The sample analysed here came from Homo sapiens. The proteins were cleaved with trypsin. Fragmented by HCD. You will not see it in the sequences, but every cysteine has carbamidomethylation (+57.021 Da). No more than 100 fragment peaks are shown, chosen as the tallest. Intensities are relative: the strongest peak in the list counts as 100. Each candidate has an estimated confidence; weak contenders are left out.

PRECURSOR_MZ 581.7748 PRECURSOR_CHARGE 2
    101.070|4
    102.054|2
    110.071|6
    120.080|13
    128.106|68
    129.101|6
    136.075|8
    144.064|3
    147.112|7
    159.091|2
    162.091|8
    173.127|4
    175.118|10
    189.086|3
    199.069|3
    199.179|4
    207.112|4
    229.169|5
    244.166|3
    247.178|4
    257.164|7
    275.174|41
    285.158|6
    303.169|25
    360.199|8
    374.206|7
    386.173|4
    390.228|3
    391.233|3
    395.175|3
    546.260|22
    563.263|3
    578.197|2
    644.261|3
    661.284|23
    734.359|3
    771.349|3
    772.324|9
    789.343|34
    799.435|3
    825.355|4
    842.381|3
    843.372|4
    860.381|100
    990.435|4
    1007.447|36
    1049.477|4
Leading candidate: [+42.0106]-IFAQDGEGQR
Estimated confidence: confident
Runners-up: none
Modified residues: acetylation on the N-terminus | Formula: C49H75N15O18 | Theoretical neutral mass: 1161.5415 Da | Cleavages seen: 8 of 9 | Source protein: Filamin-B (FLNB, O75369) | Location: 682-691 | Observed mass: 1161.535 Da | Order taken from the database: G6-E7
Annotation: 860.381 = b8 | 128.106 = a1 | 275.174 = a2 | 1007.447 = y9 | 789.343 = y7 | 303.169 = b2 | 661.284 = y6 | 546.260 = y5 | 120.080 = imm. F | 175.118 = y1 | 772.324 = y7-NH3 | 360.199 = y3 | 374.206 = b3 | 285.158 = b2-H2O | 386.173 = y7-H2O 2+ | 101.070 = imm. Q | 644.261 = y6-NH3 | 395.175 = y7 2+ | 102.054 = imm. E